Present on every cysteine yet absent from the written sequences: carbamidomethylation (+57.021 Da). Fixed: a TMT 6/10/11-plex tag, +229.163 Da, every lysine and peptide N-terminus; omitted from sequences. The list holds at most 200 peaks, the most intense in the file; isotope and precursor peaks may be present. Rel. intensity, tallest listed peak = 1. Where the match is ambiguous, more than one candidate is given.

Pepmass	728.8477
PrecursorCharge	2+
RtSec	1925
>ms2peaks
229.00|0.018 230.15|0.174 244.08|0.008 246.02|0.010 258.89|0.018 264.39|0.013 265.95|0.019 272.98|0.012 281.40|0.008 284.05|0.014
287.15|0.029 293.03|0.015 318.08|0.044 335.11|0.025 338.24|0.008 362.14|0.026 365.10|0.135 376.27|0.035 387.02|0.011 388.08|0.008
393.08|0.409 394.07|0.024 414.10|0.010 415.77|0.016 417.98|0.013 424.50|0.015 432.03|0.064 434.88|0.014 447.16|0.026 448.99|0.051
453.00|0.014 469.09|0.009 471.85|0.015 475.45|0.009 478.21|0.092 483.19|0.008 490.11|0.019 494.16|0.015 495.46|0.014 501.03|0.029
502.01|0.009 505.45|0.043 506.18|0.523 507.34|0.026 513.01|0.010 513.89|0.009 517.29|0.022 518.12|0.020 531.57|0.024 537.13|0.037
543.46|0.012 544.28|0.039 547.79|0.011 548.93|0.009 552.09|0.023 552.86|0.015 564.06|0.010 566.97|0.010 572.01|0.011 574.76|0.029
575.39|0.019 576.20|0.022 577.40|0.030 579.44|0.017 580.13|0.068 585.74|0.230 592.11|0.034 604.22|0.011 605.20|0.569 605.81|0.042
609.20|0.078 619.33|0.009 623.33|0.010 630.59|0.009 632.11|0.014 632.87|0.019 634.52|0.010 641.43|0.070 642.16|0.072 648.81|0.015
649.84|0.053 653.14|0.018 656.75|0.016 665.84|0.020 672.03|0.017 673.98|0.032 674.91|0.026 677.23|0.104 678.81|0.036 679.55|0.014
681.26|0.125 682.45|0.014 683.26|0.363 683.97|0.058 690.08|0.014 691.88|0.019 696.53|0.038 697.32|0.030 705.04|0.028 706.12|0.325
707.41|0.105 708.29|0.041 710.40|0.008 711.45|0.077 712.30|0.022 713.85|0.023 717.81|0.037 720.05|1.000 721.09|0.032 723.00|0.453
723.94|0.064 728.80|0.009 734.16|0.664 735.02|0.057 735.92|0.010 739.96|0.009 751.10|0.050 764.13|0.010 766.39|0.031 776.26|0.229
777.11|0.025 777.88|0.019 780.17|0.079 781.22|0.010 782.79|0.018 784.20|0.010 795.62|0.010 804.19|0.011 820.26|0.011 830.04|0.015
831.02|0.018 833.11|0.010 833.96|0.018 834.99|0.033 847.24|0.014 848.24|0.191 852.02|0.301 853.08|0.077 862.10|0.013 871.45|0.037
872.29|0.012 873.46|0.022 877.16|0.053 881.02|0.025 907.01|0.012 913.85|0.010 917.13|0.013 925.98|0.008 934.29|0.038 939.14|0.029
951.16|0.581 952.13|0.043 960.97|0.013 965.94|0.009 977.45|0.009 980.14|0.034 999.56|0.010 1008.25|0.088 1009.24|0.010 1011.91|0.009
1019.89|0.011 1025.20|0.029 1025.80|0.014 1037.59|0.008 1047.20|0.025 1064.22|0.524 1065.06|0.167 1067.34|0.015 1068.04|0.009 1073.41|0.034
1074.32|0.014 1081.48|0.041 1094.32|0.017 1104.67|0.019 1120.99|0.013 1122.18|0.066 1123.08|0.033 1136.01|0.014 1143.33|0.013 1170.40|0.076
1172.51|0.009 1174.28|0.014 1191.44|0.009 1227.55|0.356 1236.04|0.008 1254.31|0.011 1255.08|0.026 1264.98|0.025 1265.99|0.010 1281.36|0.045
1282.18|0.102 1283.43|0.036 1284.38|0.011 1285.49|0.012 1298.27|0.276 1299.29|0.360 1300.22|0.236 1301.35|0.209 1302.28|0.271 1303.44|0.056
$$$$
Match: YLVENCNCR (very likely, 85%) or YIVENCNCR (long shot, 15%)
Formula: C57[13C]4H98N17[15N]O19S2
Precursor mass error: +0.5 ppm
Bond coverage: 8 of 8
Measured neutral mass: 1455.681 Da
Residues the ladder does not order: none
Peak annotations (best match): prec-18^2+ 720.05 | b4 734.16 | y7 951.16 | b3 605.20 | y8 1064.22 | b2 506.18 | y5 723.00 | b1 393.08 | y6 852.02 | b5 848.24 | y8 iso1 1065.06 | a1 365.10 | b8 1282.18 | a2 478.21 | b6 1008.25 | y6 iso1 853.08 | y3-17 432.03 | y5 iso1 723.94 | b4 iso1 735.02 | y3 448.99 | y7 iso1 952.13 | b2 iso1 507.34 | y2 335.11 | y8-17 1047.20 | b1 iso1 394.07 | b6 iso1 1009.24

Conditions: Taxonomy: Mus musculus. Protease: trypsin. Acquired with CID fragmentation. Fragment m/z values are accurate only to about 0.5.